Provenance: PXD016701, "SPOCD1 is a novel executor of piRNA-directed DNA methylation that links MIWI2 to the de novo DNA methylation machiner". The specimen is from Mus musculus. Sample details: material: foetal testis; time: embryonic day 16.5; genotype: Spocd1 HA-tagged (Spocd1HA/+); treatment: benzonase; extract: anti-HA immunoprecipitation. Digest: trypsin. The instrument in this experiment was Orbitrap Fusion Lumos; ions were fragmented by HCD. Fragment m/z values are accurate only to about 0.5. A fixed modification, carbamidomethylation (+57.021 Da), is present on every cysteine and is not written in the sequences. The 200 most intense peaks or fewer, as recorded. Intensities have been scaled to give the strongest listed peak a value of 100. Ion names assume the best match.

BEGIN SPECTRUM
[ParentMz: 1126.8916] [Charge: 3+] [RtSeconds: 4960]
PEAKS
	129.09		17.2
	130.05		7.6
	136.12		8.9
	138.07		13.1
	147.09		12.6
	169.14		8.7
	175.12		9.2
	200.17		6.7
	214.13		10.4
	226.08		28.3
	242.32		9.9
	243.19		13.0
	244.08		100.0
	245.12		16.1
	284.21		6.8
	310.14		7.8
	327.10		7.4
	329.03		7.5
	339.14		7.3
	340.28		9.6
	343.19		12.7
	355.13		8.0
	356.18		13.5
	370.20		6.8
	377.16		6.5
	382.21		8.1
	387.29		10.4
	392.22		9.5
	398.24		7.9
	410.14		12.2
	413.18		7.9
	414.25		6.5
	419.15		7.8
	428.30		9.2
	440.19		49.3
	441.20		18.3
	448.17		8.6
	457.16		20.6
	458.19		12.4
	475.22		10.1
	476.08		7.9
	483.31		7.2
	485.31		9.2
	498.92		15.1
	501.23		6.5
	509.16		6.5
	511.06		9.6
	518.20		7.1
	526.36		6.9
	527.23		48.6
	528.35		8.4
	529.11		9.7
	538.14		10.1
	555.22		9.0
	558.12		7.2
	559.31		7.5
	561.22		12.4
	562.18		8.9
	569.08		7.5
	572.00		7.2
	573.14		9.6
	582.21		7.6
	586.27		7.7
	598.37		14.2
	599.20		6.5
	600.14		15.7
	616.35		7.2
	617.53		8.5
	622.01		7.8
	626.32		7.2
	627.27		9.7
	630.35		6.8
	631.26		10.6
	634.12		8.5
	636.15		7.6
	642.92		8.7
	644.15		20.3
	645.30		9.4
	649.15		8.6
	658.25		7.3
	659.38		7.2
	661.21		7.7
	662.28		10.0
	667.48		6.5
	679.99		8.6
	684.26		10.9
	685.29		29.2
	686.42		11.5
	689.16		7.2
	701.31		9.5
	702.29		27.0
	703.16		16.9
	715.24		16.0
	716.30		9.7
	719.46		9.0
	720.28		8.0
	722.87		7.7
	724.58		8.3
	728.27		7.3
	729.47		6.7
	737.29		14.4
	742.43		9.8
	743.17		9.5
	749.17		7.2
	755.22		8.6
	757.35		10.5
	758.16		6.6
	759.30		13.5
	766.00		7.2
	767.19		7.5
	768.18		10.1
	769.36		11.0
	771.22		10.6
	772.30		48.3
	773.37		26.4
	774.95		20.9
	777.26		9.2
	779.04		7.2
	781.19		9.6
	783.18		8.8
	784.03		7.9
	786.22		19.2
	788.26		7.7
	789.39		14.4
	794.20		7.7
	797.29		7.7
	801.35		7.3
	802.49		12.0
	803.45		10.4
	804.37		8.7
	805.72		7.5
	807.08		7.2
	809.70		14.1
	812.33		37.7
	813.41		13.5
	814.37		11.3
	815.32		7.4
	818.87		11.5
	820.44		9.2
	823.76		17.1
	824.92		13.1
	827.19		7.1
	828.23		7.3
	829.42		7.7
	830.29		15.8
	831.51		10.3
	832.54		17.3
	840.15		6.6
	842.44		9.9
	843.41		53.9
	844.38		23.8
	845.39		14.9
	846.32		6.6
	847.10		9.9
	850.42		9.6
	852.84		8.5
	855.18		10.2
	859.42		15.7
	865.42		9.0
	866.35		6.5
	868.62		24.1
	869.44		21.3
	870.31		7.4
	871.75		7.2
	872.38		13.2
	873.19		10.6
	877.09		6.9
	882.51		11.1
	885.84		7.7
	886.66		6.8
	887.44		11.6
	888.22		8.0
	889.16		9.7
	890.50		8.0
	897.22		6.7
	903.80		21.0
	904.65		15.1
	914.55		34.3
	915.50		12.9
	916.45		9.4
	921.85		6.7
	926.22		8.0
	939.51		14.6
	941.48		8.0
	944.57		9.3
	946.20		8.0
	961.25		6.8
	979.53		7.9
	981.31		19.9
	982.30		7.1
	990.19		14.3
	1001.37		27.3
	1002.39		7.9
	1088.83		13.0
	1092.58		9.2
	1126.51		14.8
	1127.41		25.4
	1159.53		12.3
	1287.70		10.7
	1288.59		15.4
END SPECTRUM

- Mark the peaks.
  147.09: y1 +K, 244.08: y2 +P, 343.19: y3 +V, 440.19: y4 +P, 527.23: y5 +S, 598.37: y6 +A, 685.29: y7 +S, 772.30: y8 +S, 843.41: y9 +A, 914.55: y10 +A, 1001.37: y11 +S, 1159.53: y13 +AS, 356.18: b3 +INK, 457.16: b4 +T, 631.26: b6 +SS, 702.29: b7 +A, 789.39: b8 +S, 868.62: b18++, 226.08: y2-H2O, 339.14: b3-NH3, 684.26: b7-H2O, 872.38: b9-H2O, 939.51: y20++ or b20++, 441.20: y4 isotope, 528.35: y5 isotope, 599.20: y6 isotope, 686.42: y7 isotope, 773.37: y8 isotope, 844.38: y9 isotope, 915.50: y10 isotope, 1002.39: y11 isotope

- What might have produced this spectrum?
  INKTSSASTSDPAGPSYAAATLQASSAASSASPVPK
ID confidence: 0.99

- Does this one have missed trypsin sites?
  The chain stayed uncut after K3, which makes 1.